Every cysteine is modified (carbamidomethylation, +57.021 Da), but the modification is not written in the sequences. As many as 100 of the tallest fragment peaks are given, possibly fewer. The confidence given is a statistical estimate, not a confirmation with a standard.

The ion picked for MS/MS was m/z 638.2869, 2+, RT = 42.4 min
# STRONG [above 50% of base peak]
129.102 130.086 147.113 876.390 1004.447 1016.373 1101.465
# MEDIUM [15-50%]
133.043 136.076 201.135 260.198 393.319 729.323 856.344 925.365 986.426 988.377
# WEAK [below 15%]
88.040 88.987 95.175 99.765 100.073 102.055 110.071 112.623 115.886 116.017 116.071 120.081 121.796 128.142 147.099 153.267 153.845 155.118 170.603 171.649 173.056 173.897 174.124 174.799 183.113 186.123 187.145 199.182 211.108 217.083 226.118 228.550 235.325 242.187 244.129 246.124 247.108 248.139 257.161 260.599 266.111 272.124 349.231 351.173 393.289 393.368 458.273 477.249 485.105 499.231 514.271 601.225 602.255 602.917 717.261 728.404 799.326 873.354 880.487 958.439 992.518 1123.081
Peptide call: DGVQFTEGCIK plus a sodium ion in place of a proton (+21.982 Da), site not determined (0.90)
Neutral mass: 1274.559 Da
Annotation:
129.102  y1-H2O
876.390  y7
1016.373  b9
147.113  y1
1004.447  y8
130.086  y1-NH3
988.377  a9
729.323  y6
856.344  b8
133.043  immonium C(cam)
260.198  y2
120.081  immonium F
272.124  b3
799.326  b7
173.056  b2
244.129  a3
88.040  a1
477.249  y4
242.187  y2-H2O

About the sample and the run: Source organism: Schistosoma mansoni. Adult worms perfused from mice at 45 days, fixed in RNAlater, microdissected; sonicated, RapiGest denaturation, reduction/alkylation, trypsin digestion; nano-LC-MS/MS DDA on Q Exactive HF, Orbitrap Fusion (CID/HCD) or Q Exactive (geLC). Recorded for this sample: material: esophageal fragment; time: adult, 45 days after mouse infection. The proteins had been digested by trypsin.